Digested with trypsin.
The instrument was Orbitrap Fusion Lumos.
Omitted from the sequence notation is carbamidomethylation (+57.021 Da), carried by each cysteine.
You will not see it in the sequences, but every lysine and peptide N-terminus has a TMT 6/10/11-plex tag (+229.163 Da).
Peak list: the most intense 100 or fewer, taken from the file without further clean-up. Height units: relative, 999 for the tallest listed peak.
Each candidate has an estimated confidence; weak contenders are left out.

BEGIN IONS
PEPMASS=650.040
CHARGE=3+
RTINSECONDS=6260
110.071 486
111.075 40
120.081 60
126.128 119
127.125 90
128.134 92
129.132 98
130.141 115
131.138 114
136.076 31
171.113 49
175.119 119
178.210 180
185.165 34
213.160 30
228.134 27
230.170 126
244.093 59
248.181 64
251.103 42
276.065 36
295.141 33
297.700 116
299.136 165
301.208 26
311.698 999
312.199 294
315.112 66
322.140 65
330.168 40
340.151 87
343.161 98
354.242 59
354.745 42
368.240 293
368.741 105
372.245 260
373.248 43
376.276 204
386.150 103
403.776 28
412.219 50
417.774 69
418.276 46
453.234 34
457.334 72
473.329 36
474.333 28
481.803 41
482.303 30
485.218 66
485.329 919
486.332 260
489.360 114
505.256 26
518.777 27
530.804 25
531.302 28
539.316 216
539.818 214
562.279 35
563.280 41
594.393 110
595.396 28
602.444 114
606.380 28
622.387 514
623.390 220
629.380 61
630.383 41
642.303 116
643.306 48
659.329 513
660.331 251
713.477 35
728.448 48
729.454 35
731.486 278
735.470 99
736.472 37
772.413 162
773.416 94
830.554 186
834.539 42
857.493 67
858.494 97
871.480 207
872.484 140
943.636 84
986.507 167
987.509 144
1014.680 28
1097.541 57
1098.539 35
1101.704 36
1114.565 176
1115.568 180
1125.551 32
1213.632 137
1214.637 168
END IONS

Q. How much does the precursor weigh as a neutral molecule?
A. Applying (m/z − 1.00728) × 3 yields 1947.098 Da.

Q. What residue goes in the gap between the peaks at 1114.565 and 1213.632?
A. It works out to 99.067, which fits valine (V) (residue mass 99.068).

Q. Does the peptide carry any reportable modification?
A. No, there is none to report.

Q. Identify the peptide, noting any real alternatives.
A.
1. AALHIVQDVLPGCAVR (prob. 99%)

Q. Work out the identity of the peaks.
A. 110.071 [Imm-H], 111.075 [Imm-H iso1], 126.128 [reporter], 127.125 [reporter], 128.134 [reporter], 129.132 [reporter], 130.141 [reporter], 131.138 [reporter], 171.113 [int AV], 175.119 [y1], 185.165 [int IV-CO], 213.160 [int IV], 228.134 [int VQ], 230.170 [whole tag], 244.093 [int QD], 301.208 [b1], 311.698 [b4++], 312.199 [b4++ iso1], 315.112 [int PGC], 330.168 [y6++], 343.161 [int VQD], 368.240 [b5++], 368.741 [b5++ iso1], 372.245 [b2], 373.248 [b2 iso1], 386.150 [int PGCA], 417.774 [b6++], 418.276 [b6++ iso1], 457.334 [a3], 481.803 [b7++], 482.303 [b7++ iso1], 485.218 [int PGCAV], 485.329 [b3], 486.332 [b3 iso1], 505.256 [y4], 530.804 [b8-NH3++], 531.302 [b8-NH3++ iso1], 539.316 [b8++], 539.818 [b8++ iso1], 562.279 [y5], 594.393 [a4], 595.396 [a4 iso1], 622.387 [b4], 623.390 [b4 iso1], 642.303 [y6-NH3], 643.306 [y6-NH3 iso1], 659.329 [y6], 660.331 [y6 iso1], 735.470 [b5], 736.472 [b5 iso1], 772.413 [y7], 773.416 [y7 iso1], 834.539 [b6], 871.480 [y8], 872.484 [y8 iso1], 986.507 [y9], 987.509 [y9 iso1], 1097.541 [y10-NH3], 1098.539 [y10-NH3 iso1], 1114.565 [y10], 1115.568 [y10 iso1], 1213.632 [y11], 1214.637 [y11 iso1]

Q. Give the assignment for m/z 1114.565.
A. That peak, m/z 1114.565, is y10: the last 10 residues (QDVLPGCAVR), charge 1+.